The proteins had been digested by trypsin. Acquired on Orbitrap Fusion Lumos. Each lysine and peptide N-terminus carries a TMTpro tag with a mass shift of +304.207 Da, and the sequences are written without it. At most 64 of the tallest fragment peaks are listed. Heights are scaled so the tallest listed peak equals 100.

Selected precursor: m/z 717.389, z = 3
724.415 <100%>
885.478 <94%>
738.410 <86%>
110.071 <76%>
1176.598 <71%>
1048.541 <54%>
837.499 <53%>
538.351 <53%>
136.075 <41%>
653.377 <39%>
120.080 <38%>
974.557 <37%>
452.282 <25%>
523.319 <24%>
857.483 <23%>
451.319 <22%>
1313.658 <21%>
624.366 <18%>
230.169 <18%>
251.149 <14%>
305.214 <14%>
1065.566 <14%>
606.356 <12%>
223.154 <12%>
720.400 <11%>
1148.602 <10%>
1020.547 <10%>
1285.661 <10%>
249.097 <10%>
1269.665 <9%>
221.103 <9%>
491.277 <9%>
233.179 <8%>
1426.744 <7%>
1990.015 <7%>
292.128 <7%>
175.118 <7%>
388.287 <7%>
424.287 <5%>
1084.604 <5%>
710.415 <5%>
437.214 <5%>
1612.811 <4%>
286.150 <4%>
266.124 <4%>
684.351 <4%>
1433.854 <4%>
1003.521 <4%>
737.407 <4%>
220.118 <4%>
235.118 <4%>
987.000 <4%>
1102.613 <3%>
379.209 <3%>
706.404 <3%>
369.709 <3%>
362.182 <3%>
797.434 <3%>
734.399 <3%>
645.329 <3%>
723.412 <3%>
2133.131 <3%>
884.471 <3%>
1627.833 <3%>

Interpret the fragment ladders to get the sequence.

The neutral mass calculated from the precursor m/z 717.389 and charge 3+ is 2149.145 Da.

y series, C-terminal residue first, counted from water plus a proton (19.018):
y1 451.319: +432.301 = K(+304.21)
y2 538.351: +87.032 = S
y3 653.377: +115.026 = D
y4 724.415: +71.038 = A
y5 837.499: +113.084 = L/I
y6 974.557: +137.058 = H
y7 1102.613: +128.056 = Q
y ion 1627.833: +525.220 = residues not identified by this step
From the final y ion to the whole peptide (MH+): 522.32 = a gap that could be A + F, after taking off the terminal +304.21

b-ion series, N-terminus onward, starting at 1.007 (a proton):
b1 452.282: +451.275 = F with the terminal +304.21
b2 523.319: +71.037 = A
b3 624.366: +101.047 = T
b4 738.410: +114.044 = N
b5 885.478: +147.068 = F
b6 1048.541: +163.063 = Y
b7 1176.598: +128.057 = Q
b8 1313.658: +137.060 = H
b9 1426.744: +113.086 = L/I
b ion 1612.811: +186.067 = a gap that could be W, or A + D, or E + G
Remainder from the last b ion to MH+ minus water: 519.33 = a gap that could be K(+304.21) + S

It matches FATNFYQHLADSK, which is 2149.145 Da by calculation. These steps cannot tell L from I.

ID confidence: 99%
Peaks accounted for: 110.071 [imm H]; 120.080 [imm F]; 136.075 [imm Y]; 223.154 [HL-CO internal]; 251.149 [HL internal]; 266.124 [QH internal]; 292.128 [YQ internal]; 305.214 [intact tag]; 379.209 [QHL internal]; 424.287 [a1]; 437.214 [HLAD internal]; 451.319 [y1]; 452.282 [b1]; 523.319 [b2]; 538.351 [y2]; 606.356 [b3-H2O]; 624.366 [b3]; 653.377 [y3]; 706.404 [y4-H2O]; 710.415 [a4]; 720.400 [b4-H2O]; 724.415 [y4]; 738.410 [b4]; 837.499 [y5]; 857.483 [a5]; 885.478 [b5]; 974.557 [y6]; 1020.547 [a6]; 1048.541 [b6]; 1084.604 [y7-H2O]; 1102.613 [y7]; 1148.602 [a7]; 1176.598 [b7]; 1285.661 [a8]; 1313.658 [b8]; 1426.744 [b9]; 1612.811 [b11]; 1627.833 [y11]